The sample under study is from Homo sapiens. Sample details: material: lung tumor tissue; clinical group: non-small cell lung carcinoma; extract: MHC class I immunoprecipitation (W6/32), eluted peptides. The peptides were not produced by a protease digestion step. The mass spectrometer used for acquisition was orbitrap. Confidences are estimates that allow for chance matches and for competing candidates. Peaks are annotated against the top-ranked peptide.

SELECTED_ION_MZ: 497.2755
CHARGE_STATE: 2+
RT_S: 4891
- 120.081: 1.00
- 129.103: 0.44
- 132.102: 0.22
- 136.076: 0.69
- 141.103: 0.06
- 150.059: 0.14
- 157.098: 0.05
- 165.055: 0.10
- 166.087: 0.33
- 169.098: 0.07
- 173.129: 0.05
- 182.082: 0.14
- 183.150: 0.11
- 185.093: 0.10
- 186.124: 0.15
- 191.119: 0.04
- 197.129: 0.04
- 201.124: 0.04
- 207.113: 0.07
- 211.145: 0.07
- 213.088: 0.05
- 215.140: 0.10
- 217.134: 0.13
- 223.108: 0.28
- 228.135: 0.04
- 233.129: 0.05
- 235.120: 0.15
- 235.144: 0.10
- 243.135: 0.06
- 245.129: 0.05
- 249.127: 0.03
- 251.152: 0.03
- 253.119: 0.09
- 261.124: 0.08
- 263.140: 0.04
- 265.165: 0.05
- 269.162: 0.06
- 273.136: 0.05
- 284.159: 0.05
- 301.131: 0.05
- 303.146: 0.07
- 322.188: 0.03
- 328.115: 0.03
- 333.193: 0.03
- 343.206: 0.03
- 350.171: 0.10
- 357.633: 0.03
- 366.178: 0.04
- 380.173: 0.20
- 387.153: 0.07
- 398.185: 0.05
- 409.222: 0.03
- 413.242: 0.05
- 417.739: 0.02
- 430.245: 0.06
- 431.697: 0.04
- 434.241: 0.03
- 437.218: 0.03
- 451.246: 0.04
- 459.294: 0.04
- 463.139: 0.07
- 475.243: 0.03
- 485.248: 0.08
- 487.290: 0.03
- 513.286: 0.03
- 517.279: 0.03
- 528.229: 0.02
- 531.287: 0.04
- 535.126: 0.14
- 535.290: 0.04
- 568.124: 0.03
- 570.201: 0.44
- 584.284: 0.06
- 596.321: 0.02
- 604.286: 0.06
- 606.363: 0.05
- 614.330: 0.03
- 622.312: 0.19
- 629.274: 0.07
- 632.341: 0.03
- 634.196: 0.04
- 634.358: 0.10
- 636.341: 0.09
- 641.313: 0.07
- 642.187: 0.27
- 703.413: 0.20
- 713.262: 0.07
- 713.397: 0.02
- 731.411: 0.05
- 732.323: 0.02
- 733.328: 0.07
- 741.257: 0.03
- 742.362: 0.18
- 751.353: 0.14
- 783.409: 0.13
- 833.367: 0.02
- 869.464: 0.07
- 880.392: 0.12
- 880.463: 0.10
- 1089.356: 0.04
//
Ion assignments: y1 +M 150.059, y2 +V 249.127, y6 636.341, y7 +F 783.409, y8 +P 880.463, b2 +LP 211.145, a2 183.150, immonium F 120.081
Peptide call: LPFGKTTVM
Match probability: 98%
Mods: none
Calculated mass: 992.5365 Da
Precursor mass error: -0.0 ppm
Explained intensity: 17%
Backbone bonds with an ion: 5 of 8
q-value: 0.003
Protein: Ubiquitin-like protein 3 (UBL3, O95164)
Protein positions: 78-86
Order not shown by the fragments: G4-T7